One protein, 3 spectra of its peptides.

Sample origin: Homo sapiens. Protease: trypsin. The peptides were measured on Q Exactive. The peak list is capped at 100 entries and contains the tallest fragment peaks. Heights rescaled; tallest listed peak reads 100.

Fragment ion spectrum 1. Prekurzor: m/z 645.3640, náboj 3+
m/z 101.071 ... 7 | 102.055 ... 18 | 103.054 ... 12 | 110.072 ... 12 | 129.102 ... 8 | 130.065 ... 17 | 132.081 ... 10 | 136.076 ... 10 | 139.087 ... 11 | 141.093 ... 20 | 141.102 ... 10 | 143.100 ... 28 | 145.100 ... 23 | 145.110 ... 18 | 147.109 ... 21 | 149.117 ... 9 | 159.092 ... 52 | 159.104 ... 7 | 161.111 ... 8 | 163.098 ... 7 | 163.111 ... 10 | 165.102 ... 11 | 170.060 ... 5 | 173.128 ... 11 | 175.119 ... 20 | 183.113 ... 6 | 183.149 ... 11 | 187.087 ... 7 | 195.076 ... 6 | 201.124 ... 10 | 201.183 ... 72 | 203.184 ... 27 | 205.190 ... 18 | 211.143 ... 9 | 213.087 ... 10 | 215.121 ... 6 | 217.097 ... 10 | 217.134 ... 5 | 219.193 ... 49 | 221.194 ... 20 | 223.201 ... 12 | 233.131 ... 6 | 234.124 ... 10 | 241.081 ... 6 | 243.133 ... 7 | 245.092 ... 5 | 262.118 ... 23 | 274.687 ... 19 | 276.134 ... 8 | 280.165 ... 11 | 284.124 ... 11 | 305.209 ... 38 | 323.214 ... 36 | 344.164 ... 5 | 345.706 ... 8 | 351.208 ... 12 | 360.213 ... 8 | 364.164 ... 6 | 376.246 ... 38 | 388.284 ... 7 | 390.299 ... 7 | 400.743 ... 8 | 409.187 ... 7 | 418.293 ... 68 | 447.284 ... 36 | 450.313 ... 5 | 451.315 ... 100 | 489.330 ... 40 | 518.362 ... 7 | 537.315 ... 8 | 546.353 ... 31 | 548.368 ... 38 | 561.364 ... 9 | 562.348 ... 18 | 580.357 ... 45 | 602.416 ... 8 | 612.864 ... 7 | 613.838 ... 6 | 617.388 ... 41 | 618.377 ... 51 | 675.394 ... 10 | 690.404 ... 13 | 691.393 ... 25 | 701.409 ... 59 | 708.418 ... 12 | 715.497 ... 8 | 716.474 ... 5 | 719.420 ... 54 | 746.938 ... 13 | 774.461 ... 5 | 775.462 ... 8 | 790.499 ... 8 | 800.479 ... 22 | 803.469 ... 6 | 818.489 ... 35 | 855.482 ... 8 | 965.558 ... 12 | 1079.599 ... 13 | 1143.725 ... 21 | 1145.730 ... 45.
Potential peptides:
- [+304.2054]-LAETVFNFQEK[+304.2054], near certain, 99%
Interpreted peaks: 101.071: immonium Q, 102.055: immonium E, 305.209: intact tag, 345.706: y3-H2O^2, 390.299: a1, 409.187: internal FNF, 418.293: b1, 451.315: y1, 489.330: b2, 562.348: y2-H2O, 580.357: y2, 618.377: b3, 690.404: y3-H2O, 691.393: y3-NH3, 701.409: b4-H2O, 708.418: y3, 719.420: b4, 790.499: a5, 800.479: b5-H2O, 818.489: b5, 855.482: y4, 965.558: b6, 1079.599: b7

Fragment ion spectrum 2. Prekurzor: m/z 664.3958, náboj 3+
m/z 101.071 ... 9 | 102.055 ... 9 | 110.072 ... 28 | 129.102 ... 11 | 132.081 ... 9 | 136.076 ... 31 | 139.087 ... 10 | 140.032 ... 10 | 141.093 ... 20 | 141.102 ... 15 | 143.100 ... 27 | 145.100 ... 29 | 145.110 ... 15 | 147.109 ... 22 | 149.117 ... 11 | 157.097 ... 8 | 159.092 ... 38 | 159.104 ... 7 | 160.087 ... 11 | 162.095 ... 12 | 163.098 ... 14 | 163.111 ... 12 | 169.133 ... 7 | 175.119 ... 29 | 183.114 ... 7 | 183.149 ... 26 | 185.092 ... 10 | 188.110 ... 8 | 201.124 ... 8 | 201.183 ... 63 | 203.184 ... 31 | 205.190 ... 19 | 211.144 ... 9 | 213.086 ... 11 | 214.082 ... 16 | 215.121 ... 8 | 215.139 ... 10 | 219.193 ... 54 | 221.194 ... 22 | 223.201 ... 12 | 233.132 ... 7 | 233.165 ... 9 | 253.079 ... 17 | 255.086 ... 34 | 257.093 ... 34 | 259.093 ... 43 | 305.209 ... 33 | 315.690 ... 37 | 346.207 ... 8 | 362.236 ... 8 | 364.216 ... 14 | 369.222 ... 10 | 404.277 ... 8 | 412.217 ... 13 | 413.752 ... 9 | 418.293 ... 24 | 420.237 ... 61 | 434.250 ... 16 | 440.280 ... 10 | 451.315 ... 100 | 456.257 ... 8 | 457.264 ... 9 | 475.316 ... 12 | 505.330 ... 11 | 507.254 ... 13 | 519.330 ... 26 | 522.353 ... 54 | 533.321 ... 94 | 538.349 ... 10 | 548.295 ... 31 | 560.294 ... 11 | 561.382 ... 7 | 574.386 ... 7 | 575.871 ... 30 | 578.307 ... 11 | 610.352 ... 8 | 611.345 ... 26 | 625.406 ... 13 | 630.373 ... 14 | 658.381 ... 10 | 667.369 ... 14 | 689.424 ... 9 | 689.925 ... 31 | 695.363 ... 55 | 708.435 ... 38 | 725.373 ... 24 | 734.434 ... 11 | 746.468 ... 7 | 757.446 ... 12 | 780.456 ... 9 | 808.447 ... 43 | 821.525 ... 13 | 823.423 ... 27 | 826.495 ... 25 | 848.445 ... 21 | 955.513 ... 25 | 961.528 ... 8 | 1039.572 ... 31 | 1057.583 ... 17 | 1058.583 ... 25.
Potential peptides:
- [+304.2054]-DLPPVSGSIIWAK[+304.2054], near certain, 99%
Interpreted peaks: 159.092: immonium W, 305.209: intact tag, 346.207: y3-NH3^2, 420.237: b1, 451.315: y1, 505.330: a2, 522.353: y2, 533.321: b2, 630.373: b3, 658.381: p-H2O^3, 708.435: y3, 821.525: y4, 826.495: b5, 1039.572: b8-H2O, 1057.583: b8
Further peaks fit a co-eluting peptide: [+304.2054]-DGTFPLPIGESVTVTR (3+, m/z 665.03): 175.119: y1, 578.307: b3, 725.373: b4, 848.445: y8, 961.528: y9, 1058.583: y10

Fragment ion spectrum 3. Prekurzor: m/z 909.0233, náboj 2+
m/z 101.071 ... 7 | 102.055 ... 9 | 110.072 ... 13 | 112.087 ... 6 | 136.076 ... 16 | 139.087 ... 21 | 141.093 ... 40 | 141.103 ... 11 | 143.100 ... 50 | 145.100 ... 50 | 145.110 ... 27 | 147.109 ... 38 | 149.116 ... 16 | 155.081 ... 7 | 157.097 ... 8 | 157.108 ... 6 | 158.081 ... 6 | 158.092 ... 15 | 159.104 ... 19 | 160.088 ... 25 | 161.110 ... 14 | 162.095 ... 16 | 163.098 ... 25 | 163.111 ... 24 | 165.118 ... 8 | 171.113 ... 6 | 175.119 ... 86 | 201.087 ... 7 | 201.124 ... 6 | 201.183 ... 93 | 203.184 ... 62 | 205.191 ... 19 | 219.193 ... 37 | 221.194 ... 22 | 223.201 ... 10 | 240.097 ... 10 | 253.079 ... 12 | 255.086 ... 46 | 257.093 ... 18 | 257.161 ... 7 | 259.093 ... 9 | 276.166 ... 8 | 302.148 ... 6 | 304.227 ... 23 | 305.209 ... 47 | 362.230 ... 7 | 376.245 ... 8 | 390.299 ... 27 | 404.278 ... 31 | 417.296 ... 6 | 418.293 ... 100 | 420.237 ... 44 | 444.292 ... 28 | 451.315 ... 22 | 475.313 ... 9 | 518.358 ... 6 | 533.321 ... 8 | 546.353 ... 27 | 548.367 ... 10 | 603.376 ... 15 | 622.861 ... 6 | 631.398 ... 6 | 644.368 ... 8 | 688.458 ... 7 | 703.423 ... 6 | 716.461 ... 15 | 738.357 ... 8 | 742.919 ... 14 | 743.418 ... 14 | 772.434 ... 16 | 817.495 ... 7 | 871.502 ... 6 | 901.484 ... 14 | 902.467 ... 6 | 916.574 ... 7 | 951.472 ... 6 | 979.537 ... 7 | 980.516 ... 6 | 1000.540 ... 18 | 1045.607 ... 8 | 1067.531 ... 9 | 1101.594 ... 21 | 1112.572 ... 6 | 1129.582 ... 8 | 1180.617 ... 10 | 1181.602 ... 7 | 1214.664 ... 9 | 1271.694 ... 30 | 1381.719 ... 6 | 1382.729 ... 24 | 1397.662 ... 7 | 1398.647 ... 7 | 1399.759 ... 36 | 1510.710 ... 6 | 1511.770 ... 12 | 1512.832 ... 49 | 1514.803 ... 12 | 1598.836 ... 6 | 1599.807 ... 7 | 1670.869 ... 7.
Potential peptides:
- [+304.2054]-IQGLTVEQAEAVVR, near certain, 99%
Interpreted peaks: 101.071: immonium Q, 102.055: immonium E, 112.087: immonium R-NH3, 157.108: y1-H2O, 158.092: y1-NH3, 175.119: y1, 257.161: y2-NH3, 390.299: a1, 418.293: b1, 444.292: y4, 518.358: a2, 546.353: b2, 603.376: b3, 644.368: y6, 716.461: b4, 772.434: y7, 817.495: b5, 901.484: y8, 916.574: b6, 1000.540: y9, 1045.607: b7, 1101.594: y10, 1214.664: y11, 1271.694: y12, 1381.719: y13-H2O, 1382.729: y13-NH3, 1399.759: y13

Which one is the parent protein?
Cytoplasmic dynein 1 heavy chain 1 (DYNC1H1, Q14204).